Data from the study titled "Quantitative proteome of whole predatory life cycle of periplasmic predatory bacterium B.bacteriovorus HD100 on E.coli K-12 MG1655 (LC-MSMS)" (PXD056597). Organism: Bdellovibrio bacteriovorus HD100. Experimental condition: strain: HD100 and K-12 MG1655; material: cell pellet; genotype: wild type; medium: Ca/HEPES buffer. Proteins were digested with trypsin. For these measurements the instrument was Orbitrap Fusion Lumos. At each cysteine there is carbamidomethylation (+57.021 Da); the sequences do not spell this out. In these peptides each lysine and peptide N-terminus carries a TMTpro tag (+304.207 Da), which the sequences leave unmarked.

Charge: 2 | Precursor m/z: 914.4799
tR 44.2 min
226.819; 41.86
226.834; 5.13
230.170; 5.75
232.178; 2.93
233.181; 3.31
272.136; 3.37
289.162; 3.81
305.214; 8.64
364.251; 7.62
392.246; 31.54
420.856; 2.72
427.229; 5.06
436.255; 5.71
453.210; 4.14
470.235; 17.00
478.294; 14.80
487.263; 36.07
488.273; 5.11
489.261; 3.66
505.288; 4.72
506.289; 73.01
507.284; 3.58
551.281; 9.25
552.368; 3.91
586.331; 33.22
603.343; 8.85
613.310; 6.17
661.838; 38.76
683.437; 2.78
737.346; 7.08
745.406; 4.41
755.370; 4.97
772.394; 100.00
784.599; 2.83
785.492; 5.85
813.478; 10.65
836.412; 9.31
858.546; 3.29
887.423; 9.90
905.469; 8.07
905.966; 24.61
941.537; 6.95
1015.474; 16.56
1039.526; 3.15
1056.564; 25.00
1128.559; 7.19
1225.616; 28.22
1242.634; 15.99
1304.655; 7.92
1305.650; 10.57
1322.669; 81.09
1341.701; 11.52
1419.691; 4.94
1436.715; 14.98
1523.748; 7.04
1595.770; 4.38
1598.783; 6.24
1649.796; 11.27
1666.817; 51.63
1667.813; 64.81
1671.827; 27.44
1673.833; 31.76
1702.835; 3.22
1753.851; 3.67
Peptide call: SNPPLQDGEVPTNR [secure]
Modified residues: only the fixed ones; Formula: C71[13C]7H127N21[15N]2O27; Cleavages seen: 10 of 13; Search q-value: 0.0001; Source protein: Adventurous gliding motility protein U (agmU, Q6MMZ1); Protein positions: 246-259; Organism: Bdellovibrio bacteriovorus; Residues the ladder does not order: G8-E9, P11-T12, N13-R14
Peaks accounted for:
- y2-NH3, 272.14
- y2, 289.16
- cleaved tag, 305.21
- a1, 364.25
- b1, 392.25
- internal PPLQ, 436.26
- y4-NH3, 470.24
- a2, 478.29
- y4, 487.26
- b2-H2O, 488.27
- b2-NH3, 489.26
- b2, 506.29
- internal PPLQD, 551.28
- y5, 586.33
- b3, 603.34
- y11++, 613.31
- y12++, 661.84
- y7-NH3, 755.37
- y7, 772.39
- b5, 813.48
- y8, 887.42
- precursor-H2O++, 905.47
- precursor-NH3++, 905.97
- b6, 941.54
- y9, 1015.47
- b7, 1056.56
- y10, 1128.56
- y11, 1225.62
- b9, 1242.63
- y12-H2O, 1304.66
- y12-NH3, 1305.65
- y12, 1322.67
- b10, 1341.70
- y13-NH3, 1419.69
- y13, 1436.72